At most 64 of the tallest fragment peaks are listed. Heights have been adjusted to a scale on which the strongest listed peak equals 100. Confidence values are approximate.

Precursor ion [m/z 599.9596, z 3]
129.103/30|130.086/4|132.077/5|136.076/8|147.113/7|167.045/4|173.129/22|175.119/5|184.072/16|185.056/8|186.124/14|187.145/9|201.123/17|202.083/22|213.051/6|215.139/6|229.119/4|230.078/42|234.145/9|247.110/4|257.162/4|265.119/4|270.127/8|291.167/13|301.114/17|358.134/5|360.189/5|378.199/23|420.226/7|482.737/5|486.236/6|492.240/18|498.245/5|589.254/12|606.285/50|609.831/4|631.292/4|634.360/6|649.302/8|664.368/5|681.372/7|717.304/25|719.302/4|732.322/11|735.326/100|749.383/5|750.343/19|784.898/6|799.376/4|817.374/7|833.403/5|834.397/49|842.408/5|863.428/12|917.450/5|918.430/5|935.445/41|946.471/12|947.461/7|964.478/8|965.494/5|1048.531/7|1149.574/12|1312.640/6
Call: NDAGKYTLTVENNSGSK
Reliability: 99%
Modifications: none
Formula: C74H120N22O30
Calculated monoisotopic mass: 1796.8541 Da
Mass error: +1.6 ppm
Share of listed intensity explained: 86%
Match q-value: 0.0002
Neutral mass: 1796.857 Da
Order not fixed by the main ion series: none
Fragment ions:
129.103/30 y1-H2O|130.086/4 y1-NH3|132.077/5 n/a|136.076/8 immonium Y|147.113/7 y1|167.045/4 n/a|173.129/22 int(TV-CO)|175.119/5 n/a|184.072/16 n/a|185.056/8 n/a|186.124/14 int(GK)|187.145/9 int(TL-CO)|201.123/17 int(TV)|202.083/22 a2|213.051/6 b2-NH3|215.139/6 int(TL)|229.119/4 int(VE)|230.078/42 b2|234.145/9 y2|247.110/4 int(YT-H2O)|257.162/4 int(AGK)|265.119/4 int(YT)|270.127/8 n/a|291.167/13 y3|301.114/17 b3|358.134/5 b4|360.189/5 y4-H2O|378.199/23 y4|420.226/7 int(AGKY)|482.737/5 b9^2|486.236/6 b5|492.240/18 y5|498.245/5 n/a|589.254/12 y6-NH3|606.285/50 y6|609.831/4 n/a|631.292/4 b6-H2O|634.360/6 n/a|649.302/8 b6|664.368/5 n/a|681.372/7 n/a|717.304/25 n/a|719.302/4 n/a|732.322/11 b7-H2O|735.326/100 y7|749.383/5 y14^2|750.343/19 b7|784.898/6 y15^2|799.376/4 n/a|817.374/7 y8-NH3|833.403/5 y16-H2O^2|834.397/49 y8|842.408/5 y16^2|863.428/12 b8|917.450/5 n/a|918.430/5 y9-NH3|935.445/41 y9|946.471/12 b9-H2O|947.461/7 b9-NH3|964.478/8 b9|965.494/5 n/a|1048.531/7 y10|1149.574/12 y11|1312.640/6 y12

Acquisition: Derived from Sus scrofa domesticus. Decellularized porcine heart extracellular matrix (HEM) hydrogel, used as a scaffold for engineered human cardiac tissues, was profiled by bottom-up proteomics. The design tests reproducibility across production batches from one donor (A#1–A#3) and across different donor hearts (A, B, C). Experimental condition: material: decellularized heart extracellular matrix hydrogel. Peptides were produced with trypsin as the protease. Mass spectrometer Q Exactive HF, fragmentation HCD.